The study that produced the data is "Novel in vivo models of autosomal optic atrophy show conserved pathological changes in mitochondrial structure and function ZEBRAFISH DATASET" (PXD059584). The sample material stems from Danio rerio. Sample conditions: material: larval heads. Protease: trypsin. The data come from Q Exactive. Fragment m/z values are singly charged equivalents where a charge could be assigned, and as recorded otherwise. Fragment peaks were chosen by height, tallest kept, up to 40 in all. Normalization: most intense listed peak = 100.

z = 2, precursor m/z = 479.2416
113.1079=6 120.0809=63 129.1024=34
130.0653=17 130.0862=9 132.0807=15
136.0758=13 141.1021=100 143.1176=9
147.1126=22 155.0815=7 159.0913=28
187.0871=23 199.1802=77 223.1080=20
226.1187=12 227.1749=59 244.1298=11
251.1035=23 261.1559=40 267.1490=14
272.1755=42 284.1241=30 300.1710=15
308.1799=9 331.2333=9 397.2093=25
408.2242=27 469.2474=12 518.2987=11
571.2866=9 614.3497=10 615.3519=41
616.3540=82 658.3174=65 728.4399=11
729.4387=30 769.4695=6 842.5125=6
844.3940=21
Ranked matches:
1. LWSYFNK - very likely
PTMs: none
Formula: C48H64N10O11
Calculated monoisotopic mass: 956.4756 Da
Mass error: -7.3 ppm
Explained intensity: 37%
Backbone bonds with an ion: 6 of 6
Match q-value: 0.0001
Source protein: Recoverin (rcvrn2, Q6PC38)
Precursor neutral mass: 956.469 Da
Explained peaks: {"immonium F": 120.0809, "y1-H2O": 129.1024, "y1-NH3": 130.0862, "immonium Y": 136.0758, "y1": 147.1126, "immonium W": 159.0913, "y2-NH3": 244.1298, "y2": 261.1559, "a2": 272.1755, "b2": 300.1710, "y3": 408.2242, "y4": 571.2866, "y5": 658.3174, "y6": 844.3940}